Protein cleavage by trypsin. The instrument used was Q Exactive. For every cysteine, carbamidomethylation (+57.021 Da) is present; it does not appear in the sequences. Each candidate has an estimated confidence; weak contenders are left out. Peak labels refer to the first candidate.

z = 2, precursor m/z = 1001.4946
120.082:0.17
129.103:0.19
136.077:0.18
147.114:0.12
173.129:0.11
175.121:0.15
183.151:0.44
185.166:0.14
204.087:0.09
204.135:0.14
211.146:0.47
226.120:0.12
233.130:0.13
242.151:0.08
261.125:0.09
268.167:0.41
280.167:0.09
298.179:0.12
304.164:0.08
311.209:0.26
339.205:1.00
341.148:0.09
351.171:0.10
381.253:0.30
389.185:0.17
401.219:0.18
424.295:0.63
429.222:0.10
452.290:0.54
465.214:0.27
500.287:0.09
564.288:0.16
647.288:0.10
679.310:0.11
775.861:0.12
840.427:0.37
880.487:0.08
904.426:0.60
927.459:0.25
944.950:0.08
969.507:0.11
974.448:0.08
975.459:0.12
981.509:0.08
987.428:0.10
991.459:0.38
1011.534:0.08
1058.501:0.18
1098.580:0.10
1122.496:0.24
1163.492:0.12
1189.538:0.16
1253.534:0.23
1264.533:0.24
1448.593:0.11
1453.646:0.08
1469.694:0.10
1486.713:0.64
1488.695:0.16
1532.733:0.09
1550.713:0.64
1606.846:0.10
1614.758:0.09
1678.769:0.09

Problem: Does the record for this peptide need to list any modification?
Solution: Yes, modified as follows: oxidation on M17.

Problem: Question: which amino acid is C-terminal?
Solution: K = lysine.

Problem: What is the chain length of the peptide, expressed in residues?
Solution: Length: 19 residues.

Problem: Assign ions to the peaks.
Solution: {"147.114": "y1", "204.135": "y2", "351.171": "y3", "465.214": "y4", "564.288": "y5", "679.310": "y6", "904.426": "y8", "991.459": "y9", "1122.496": "y10", "1253.534": "y11", "1453.646": "y13", "1550.713": "y14", "775.861": "y14++", "1678.769": "y16", "944.950": "y18++", "211.146": "b2", "381.253": "b4", "452.290": "b5", "880.487": "b9", "1011.534": "b10", "1098.580": "b11", "129.103": "y1-H2O", "401.219": "y4-CH4SO", "500.287": "y5-CH4SO", "840.427": "y8-CH4SO", "927.459": "y9-CH4SO", "1058.501": "y10-CH4SO", "1189.538": "y11-CH4SO", "1486.713": "y14-CH4SO", "183.151": "a2", "424.295": "a5", "226.120": "int. PQ", "242.151": "int. LGA", "268.167": "int. PLG", "280.167": "int. PSL-H2O", "298.179": "int. PSL", "339.205": "int. PLGA", "341.148": "int. PQD", "429.222": "int. PSLM", "647.288": "int. PSLMMS"}

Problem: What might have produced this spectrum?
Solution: LPLGAPSLMMSPQDVNM[Oxidation]GK (confidence 0.90)